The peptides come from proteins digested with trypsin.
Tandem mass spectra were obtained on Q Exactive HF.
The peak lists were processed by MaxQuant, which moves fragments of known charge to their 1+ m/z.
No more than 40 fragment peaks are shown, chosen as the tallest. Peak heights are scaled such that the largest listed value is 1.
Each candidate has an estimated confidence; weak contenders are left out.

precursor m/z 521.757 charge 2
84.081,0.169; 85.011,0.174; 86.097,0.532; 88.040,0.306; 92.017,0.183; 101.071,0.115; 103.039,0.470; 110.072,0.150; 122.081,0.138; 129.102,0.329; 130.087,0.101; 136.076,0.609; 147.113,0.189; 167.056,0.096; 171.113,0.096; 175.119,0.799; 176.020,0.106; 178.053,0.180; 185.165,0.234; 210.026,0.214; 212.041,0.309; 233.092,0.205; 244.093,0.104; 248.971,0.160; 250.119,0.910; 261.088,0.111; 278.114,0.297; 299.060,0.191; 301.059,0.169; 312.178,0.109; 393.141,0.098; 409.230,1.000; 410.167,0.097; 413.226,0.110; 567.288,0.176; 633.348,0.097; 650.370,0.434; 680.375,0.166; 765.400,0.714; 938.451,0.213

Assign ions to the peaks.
{"175.119": "y1 +R", "312.178": "y2 +H", "409.230": "y3 +P", "650.370": "y5 +QL", "765.400": "y6 +D", "278.114": "b2 +NY", "393.141": "b3 +D", "633.348": "y5-NH3", "261.088": "b2-NH3", "250.119": "a2", "244.093": "DQ internal", "86.097": "Imm-L/I", "88.040": "Imm-D", "101.071": "Imm-Q", "110.072": "Imm-H", "136.076": "Imm-Y"}

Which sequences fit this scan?
NYDQLPHR (prob. 99%)

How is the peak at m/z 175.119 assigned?
m/z 175.119: y1, the last residue (R), charge 1+.

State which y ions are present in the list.
y1, y2, y3, y5 and y6.

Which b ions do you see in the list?
b2 and b3.